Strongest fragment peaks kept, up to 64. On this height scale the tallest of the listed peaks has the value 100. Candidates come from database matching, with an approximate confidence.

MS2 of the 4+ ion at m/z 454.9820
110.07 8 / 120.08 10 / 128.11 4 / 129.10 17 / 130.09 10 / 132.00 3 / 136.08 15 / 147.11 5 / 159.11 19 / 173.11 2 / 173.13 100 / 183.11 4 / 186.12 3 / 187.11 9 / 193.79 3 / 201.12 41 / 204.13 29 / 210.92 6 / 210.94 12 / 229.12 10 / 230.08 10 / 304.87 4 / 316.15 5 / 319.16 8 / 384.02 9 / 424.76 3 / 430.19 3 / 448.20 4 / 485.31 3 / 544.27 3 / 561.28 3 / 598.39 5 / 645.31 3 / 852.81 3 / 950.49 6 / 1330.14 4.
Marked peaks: 147.11 y1 +K | 204.13 y2 +G | 319.16 y3 +D | 448.20 y4 +E | 561.28 y5 +L | 950.49 y8 +FNK | 544.27 y9++ +H | 645.31 y11++ +SD | 187.11 b2 +VS | 129.10 y1-H2O | 130.09 y1-NH3 | 186.12 y2-H2O | 430.19 y4-H2O | 159.11 a2 | 316.15 int(SID) | 110.07 immonium H | 120.08 immonium F
Candidates: {"VSIDISDHFNKLEDGK": 0.99}
PTMs: none
Elemental formula: C79H125N21O28
Precursor error: -0.8 ppm
Share of listed intensity explained: 38%
Protein's organism: Bacillus subtilis
Observed mass: 1815.899 Da
Stretches of unproven order: V1-S2, I3-I5, S6-D7, F9-K11

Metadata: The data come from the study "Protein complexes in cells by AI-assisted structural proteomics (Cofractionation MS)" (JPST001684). The sample material stems from Bacillus subtilis subsp. subtilis str. 168. Sample details: strain: 168. The digestion used trypsin. The peptides were measured on Q Exactive.